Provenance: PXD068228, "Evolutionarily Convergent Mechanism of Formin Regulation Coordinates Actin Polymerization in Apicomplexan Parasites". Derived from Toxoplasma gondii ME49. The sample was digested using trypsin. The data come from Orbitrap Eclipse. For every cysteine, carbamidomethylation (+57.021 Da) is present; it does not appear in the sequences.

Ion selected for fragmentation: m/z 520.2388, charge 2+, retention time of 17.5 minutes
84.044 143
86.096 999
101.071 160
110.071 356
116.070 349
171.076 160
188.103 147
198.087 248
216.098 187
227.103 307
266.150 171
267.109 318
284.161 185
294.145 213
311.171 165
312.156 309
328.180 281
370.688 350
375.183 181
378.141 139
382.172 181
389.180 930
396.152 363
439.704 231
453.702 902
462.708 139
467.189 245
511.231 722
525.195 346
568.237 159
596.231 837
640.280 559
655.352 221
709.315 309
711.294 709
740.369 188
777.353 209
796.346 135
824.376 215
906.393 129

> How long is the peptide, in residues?
It contains 9 residues.

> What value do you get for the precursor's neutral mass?
Neutral mass: 1038.463 Da; formula: (m/z − 1.00728) × 2.

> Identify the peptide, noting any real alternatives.
1) QSIAEEHEP, high, 95%

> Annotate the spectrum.
116.070 y1 +P; 382.172 y3 +HE; 711.294 y6 +AEE; 824.376 y7 +I; 216.098 b2 +QS; 462.708 b8^2+; 227.103 y2-18; 198.087 b2-18; 311.171 b3-18; 312.156 b3-17; 777.353 b7-18; 389.180 b7-18^2+; 906.393 b8-18; 453.702 b8-18^2+; 101.071 a1; 188.103 a2; 511.231 precursor-18^2+; 267.109 int. EH; 378.141 int. EEH-18; 396.152 int. EEH; 467.189 int. AEEH; 525.195 int. EEHE; 84.044 imm. E-18; 86.096 imm. L/I; 110.071 imm. H

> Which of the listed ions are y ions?
y1, y3, y6 and y7.

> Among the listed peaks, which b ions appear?
b2 and b8.